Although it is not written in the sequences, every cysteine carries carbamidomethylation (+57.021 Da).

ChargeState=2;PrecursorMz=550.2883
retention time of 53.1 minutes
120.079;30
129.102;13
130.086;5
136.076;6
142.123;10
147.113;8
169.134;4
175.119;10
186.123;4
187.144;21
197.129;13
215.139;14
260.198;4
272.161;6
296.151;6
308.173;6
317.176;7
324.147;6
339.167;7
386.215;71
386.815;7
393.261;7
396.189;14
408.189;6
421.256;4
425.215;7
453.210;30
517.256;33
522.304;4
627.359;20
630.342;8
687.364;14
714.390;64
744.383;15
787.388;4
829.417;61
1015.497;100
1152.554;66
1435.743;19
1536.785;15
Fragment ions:
386.215 y4
517.256 y5
453.210 b5-NH3
744.383 y8
396.189 b4-NH3
687.364 y7
175.119 y1
630.342 y6
339.167 b3-NH3
Plausible peptides:
- QINGGLMPGGR, probability 0.99
Error: +1.5 ppm
Matched intensity: 27%
Bonds covered: 6 of 10
Residues whose order the peaks leave open: Q1-N3, P8-G10
Another precursor seems to contribute: ITLGLHWDSPQNIR, charge 3, m/z 550.63; its peaks: b2 215.139, y5 627.359, y6 714.390, y7 829.417, y8 1015.497, y9 1152.554, y12 1435.743, y13 1536.785

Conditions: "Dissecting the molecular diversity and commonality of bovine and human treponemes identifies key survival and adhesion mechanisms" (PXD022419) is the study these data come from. Recorded for this sample: organism: Treponema phagedenis; material: cell pellet. Protein digestion was performed with trypsin. What were the spectra measured on? Q Exactive.